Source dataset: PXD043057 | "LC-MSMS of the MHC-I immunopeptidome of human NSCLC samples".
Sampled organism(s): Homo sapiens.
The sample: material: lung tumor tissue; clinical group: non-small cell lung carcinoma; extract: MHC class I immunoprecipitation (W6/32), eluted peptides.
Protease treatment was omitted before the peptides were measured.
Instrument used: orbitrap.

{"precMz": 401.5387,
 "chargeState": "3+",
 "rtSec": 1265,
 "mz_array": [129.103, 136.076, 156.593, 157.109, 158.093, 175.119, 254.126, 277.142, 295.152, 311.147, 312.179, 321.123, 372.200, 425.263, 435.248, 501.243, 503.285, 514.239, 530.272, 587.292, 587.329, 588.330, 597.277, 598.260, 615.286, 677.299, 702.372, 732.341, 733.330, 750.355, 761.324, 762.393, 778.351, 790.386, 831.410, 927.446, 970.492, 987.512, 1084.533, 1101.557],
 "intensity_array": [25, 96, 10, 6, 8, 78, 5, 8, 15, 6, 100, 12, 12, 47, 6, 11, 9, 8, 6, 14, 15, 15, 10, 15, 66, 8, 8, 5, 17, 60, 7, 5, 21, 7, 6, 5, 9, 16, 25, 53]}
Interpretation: TNRENYIHR
Certainty: near certain, 99%
Modifications: none
Monoisotopic mass: 1201.5952 Da
Error: -0.8 ppm
Backbone bonds with an ion: 8 of 8
Order not shown by the fragments: none
Fragment annotation:
imm. Y	136.08
y2++	156.59
y1-H2O	157.11
y1-NH3	158.09
y1	175.12
y2-NH3	295.15
y2	312.18
b3	372.20
y3	425.26
b4	501.24
internal NREN	514.24
a5	587.29
y4	588.33
b5-H2O	597.28
b5-NH3	598.26
b5	615.29
y5	702.37
a6	750.36
b6-NH3	761.32
b6	778.35
y6	831.41
y7-NH3	970.49
y7	987.51
y8-NH3	1084.53
y8	1101.56